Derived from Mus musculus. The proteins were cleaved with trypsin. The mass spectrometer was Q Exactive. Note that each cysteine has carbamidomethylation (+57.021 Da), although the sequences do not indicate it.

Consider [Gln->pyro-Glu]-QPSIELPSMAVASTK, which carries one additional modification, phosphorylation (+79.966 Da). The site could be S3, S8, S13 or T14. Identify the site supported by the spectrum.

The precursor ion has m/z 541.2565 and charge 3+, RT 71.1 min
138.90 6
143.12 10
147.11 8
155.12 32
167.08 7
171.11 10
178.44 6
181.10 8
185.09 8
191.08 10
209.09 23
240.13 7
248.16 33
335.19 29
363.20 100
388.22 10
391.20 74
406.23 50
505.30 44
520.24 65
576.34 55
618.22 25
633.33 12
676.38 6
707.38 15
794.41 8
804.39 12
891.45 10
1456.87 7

The modification is assigned to S3: [Gln->pyro-Glu]-QPS[Phospho]IELPSMAVASTK. ion(s): b5 at 618.22 and y8 at 794.41 | fits: S3 | does not fit: S8. A modification at S3 accounts for y4 at 406.23, y5 at 505.30 and y6 at 576.34, whereas one at S13 does not. A modification at S3 accounts for y4 at 406.23, y5 at 505.30 and y6 at 576.34, whereas one at T14 does not.

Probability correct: 99%
Fragment ions:
143.12 int. AV-CO
147.11 y1
167.08 int. PS-H2O
171.11 int. AV
181.10 a2
185.09 int. PS
191.08 b2-H2O
209.09 b2
248.16 y2
335.19 y3
388.22 y4-H2O
391.20 b4-H3PO4
406.23 y4
505.30 y5
520.24 b5-H3PO4
576.34 y6
618.22 b5
633.33 b6-H3PO4
707.38 y7
794.41 y8